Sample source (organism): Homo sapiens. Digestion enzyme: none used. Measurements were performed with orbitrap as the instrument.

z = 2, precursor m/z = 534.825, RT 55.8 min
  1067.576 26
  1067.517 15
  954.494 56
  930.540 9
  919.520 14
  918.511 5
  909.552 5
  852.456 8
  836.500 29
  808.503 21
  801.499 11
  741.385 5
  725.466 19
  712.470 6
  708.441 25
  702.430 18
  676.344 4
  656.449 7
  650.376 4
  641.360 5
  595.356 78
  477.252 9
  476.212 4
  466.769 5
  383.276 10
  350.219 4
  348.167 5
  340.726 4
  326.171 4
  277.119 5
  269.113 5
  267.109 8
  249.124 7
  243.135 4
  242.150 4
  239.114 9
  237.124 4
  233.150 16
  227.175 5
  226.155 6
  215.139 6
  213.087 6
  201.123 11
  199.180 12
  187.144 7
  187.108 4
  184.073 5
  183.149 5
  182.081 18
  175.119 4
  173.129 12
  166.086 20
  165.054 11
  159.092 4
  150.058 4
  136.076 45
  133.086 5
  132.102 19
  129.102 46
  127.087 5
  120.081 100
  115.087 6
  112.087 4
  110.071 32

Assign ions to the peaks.
112.087 imm(R-NH3), 132.102 y(1)+, 199.180 a(2)+, 215.139 y(2)-H2O+, 227.175 b(2)+, 233.150 y(2)+, 326.171 int(PDL), 383.276 b(3)+, 595.356 b(5)+, 708.441 b(6)+, 808.503 a(7)+, 836.500 b(7)+

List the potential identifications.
{"LLRPDLQTL": "confident, 99%"}

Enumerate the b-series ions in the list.
b2, b3, b5, b6 and b7.

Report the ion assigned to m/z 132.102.
That peak, m/z 132.102, is y(1)+: the last residue (L), charge 1+.

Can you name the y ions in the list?
y1 and y2.